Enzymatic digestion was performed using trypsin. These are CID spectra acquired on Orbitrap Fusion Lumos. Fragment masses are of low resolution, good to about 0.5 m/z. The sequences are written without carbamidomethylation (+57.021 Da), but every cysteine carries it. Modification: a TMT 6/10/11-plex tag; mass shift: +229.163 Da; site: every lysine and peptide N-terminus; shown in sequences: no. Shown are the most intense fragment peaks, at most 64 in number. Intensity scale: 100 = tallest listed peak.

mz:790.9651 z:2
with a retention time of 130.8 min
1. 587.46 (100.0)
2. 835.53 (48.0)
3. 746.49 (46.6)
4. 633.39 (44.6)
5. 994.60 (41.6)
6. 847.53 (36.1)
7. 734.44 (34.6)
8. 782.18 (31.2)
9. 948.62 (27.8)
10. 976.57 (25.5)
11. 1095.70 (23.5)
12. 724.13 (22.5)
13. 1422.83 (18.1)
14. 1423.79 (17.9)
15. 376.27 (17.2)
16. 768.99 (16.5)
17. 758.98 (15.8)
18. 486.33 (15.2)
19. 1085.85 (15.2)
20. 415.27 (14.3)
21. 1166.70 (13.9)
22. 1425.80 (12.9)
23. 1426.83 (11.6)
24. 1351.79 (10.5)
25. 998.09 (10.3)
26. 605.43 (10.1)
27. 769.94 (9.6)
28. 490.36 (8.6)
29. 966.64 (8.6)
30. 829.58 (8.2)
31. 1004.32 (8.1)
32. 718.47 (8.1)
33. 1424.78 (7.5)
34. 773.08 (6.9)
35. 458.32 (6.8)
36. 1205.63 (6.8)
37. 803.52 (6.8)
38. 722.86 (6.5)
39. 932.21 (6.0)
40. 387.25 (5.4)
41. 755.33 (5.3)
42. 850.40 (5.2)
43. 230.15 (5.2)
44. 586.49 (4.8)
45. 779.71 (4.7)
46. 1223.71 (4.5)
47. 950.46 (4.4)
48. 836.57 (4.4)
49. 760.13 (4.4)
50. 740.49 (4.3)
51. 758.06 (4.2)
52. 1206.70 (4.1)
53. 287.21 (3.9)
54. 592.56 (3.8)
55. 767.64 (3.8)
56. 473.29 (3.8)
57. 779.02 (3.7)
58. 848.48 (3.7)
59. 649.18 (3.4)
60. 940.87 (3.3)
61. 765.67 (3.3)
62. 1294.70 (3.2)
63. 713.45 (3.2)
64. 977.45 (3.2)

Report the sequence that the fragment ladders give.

Charge 2+ and m/z 790.9651 put the neutral mass of the precursor at 1579.916 Da.

y-ion ladder, read starting at the C-terminus, from H2O plus a proton (19.018):
y1 376.27: +357.25 = K(+229.16)
y2 490.36: +114.09 = N
y3 587.46: +97.10 = P
y4 734.44: +146.98 = F
y5 835.53: +101.09 = T
y6 948.62: +113.09 = L/I
y7 1095.70: +147.08 = F
y8 1166.70: +71.00 = A
y9 1294.70: +128.00 = Q
Mass difference, last y ion to MH+: 286.22 = G with the terminal +229.16

b-ion ladder, read starting at the N-terminus, from a single proton (1.007):
b1 287.21: +286.20 = G with the terminal +229.16
b2 415.27: +128.06 = Q
b3 486.33: +71.06 = A
b4 633.39: +147.06 = F
b5 746.49: +113.10 = L/I
b6 847.53: +101.04 = T
b7 994.60: +147.07 = F
b9 1205.63: +211.03 = a gap consistent with N + P
Taking water and the last b ion from MH+ leaves 357.28 = K(+229.16)

For the matched peptide, GQAFITFPNK, the calculated mass is 1579.913 Da. The ladders do not distinguish L from I.

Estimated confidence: high, 99%
Identified fragments: 287.21 b1, 376.27 y1, 387.25 a2, 415.27 b2, 458.32 a3, 473.29 y2-NH3, 486.33 b3, 490.36 y2, 587.46 y3, 605.43 a4, 633.39 b4, 718.47 a5, 734.44 y4, 746.49 b5, 782.18 precursor-H2O++, 829.58 b6-H2O, 835.53 y5, 836.57 y5 iso1, 847.53 b6, 848.48 b6 iso1, 948.62 y6, 966.64 a7, 976.57 b7-H2O, 977.45 b7-H2O iso1, 994.60 b7, 1095.70 y7, 1166.70 y8, 1205.63 b9, 1206.70 b9 iso1, 1294.70 y9